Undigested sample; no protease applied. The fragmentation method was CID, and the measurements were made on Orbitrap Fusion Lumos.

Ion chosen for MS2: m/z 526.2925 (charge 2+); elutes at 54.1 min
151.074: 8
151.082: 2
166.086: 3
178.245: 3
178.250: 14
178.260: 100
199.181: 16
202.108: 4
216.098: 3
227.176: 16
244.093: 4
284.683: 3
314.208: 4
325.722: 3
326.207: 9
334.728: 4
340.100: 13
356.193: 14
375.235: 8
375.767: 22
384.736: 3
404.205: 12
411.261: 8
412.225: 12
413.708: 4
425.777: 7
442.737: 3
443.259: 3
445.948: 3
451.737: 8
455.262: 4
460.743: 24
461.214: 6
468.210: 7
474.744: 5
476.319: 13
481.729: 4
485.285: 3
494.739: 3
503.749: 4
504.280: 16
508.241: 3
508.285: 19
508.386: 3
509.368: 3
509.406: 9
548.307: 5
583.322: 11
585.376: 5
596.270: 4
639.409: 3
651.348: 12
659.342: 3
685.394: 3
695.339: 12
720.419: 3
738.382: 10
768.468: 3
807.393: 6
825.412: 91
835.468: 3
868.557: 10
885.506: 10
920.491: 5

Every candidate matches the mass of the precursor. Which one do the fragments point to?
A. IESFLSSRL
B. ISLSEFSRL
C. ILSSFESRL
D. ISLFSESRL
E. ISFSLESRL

ILSSFESRL, candidate C. b and y ions that find a matching peak: 3 for A, 6 for B, 10 for C, 7 for D and 5 for E.

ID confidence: 99%
Peak identities:
- a2, 199.181
- b2, 227.176
- b3, 314.208
- y3, 375.235
- y7-H2O(2+), 404.205
- b8-H2O(2+), 451.737
- b8(2+), 460.743
- y4, 504.280
- b5, 548.307
- y5, 651.348
- b6-H2O, 659.342
- y6, 738.382
- y7-H2O, 807.393
- y7, 825.412
- b8, 920.491